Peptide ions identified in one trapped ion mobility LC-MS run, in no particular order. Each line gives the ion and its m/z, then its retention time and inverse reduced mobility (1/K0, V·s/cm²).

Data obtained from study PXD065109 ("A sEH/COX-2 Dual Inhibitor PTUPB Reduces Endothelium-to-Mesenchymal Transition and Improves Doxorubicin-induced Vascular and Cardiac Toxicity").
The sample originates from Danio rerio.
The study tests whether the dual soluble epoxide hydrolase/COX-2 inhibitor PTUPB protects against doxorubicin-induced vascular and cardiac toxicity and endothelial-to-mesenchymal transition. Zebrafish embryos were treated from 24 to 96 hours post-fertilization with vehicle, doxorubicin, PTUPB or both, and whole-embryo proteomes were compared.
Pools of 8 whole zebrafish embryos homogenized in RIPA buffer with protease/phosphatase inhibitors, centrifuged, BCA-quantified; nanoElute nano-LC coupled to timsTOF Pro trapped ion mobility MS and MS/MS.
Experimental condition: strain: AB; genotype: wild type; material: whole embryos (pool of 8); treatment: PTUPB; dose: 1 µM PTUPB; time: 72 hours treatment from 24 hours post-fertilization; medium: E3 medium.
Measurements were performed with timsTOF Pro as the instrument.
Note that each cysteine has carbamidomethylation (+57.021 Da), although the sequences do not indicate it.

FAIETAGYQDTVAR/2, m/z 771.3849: 55.7 min, 1/K0 0.989
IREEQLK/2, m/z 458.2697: 18.8 min, 1/K0 0.801
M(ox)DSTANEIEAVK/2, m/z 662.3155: 26.5 min, 1/K0 0.918
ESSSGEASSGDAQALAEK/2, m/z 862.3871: 22.9 min, 1/K0 1.030
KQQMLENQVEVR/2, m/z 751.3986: 26.7 min, 1/K0 0.983
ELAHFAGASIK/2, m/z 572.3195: 30.7 min, 1/K0 0.877
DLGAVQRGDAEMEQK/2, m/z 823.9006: 56.3 min, 1/K0 1.046
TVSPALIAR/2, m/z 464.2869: 31.7 min, 1/K0 0.770
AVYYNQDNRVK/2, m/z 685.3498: 21.5 min, 1/K0 0.951
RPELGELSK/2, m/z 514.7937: 25.0 min, 1/K0 0.811
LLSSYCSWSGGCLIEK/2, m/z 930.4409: 62.0 min, 1/K0 1.091
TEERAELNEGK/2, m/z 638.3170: 18.3 min, 1/K0 0.906
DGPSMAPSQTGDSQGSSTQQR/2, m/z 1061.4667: 22.1 min, 1/K0 1.107
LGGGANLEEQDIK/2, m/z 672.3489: 45.2 min, 1/K0 0.914
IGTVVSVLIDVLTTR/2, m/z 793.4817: 69.9 min, 1/K0 1.063
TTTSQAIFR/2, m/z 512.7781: 28.0 min, 1/K0 0.790
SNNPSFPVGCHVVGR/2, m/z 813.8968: 62.7 min, 1/K0 1.007
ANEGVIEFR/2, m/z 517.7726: 33.0 min, 1/K0 0.804
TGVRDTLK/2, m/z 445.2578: 19.8 min, 1/K0 0.772
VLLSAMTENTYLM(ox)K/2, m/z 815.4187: 62.6 min, 1/K0 1.080
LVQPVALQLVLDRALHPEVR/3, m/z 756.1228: 69.4 min, 1/K0 0.934
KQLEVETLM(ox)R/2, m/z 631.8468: 27.2 min, 1/K0 0.899
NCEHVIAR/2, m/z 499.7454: 18.3 min, 1/K0 0.804
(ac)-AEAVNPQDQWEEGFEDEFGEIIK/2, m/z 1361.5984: 65.8 min, 1/K0 1.315
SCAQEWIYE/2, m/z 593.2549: 42.7 min, 1/K0 0.849
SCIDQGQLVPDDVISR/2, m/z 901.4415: 55.5 min, 1/K0 1.063
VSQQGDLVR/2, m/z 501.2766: 21.9 min, 1/K0 0.810
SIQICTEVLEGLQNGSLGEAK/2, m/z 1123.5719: 66.4 min, 1/K0 1.207
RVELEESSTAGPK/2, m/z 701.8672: 22.7 min, 1/K0 0.948
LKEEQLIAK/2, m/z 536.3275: 25.5 min, 1/K0 0.871
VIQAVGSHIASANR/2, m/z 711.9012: 25.7 min, 1/K0 1.002
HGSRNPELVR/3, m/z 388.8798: 18.9 min, 1/K0 0.734
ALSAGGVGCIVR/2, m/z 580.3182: 55.8 min, 1/K0 0.879
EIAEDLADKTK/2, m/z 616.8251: 25.6 min, 1/K0 0.902
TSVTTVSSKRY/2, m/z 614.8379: 21.6 min, 1/K0 0.897
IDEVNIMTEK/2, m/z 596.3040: 52.9 min, 1/K0 0.883
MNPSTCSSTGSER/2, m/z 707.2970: 18.3 min, 1/K0 0.910
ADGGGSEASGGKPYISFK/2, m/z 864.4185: 62.5 min, 1/K0 1.107
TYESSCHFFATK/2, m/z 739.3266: 29.7 min, 1/K0 0.975
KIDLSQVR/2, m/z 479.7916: 27.0 min, 1/K0 0.796
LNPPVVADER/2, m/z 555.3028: 48.2 min, 1/K0 0.844
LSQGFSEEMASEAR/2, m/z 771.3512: 49.8 min, 1/K0 0.985
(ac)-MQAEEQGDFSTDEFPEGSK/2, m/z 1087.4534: 41.7 min, 1/K0 1.181
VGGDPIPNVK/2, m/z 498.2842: 29.6 min, 1/K0 0.760
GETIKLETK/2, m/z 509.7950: 23.8 min, 1/K0 0.827
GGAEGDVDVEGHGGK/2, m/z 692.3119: 19.8 min, 1/K0 0.957
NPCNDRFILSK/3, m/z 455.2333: 29.6 min, 1/K0 0.725
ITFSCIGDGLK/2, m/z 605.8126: 60.8 min, 1/K0 0.882
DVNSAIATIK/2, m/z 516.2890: 48.4 min, 1/K0 0.829
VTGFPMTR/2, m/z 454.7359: 31.5 min, 1/K0 0.774
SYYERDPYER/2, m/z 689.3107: 58.4 min, 1/K0 0.937
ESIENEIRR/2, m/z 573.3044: 25.1 min, 1/K0 0.852
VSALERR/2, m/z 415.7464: 17.8 min, 1/K0 0.765
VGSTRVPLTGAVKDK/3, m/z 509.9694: 25.6 min, 1/K0 0.781
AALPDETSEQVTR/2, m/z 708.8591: 40.6 min, 1/K0 0.919
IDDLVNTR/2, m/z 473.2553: 26.9 min, 1/K0 0.789